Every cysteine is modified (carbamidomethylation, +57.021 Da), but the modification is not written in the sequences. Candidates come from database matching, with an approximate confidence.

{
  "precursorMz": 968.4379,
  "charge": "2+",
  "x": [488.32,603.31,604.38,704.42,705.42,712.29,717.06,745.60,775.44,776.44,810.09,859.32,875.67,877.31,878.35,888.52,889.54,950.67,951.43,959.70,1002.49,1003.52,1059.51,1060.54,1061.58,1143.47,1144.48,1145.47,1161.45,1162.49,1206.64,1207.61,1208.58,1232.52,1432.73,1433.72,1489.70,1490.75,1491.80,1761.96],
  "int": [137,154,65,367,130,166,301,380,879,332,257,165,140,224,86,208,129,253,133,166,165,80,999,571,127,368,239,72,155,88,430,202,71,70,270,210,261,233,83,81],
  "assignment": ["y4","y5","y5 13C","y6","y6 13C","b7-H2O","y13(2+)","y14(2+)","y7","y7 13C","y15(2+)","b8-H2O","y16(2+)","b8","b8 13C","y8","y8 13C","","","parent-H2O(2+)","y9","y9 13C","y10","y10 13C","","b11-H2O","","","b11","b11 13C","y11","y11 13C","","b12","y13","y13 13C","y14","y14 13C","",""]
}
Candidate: EGMEGPEFGNIATDEAIR
Certainty: almost certain, 99%
Modifications: none
Molecular formula: C81H126N22O31S
Precursor error: -3.5 ppm
Matched intensity: 89%
Bond coverage: 12 of 17
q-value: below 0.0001

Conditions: The sample derives from Magallana gigas. The sample: material: gill mitochondria; extract: phosphoprotein-enriched mitochondrial proteins. Digestion enzyme: trypsin. Fragment masses are of low resolution, good to about 0.5 m/z.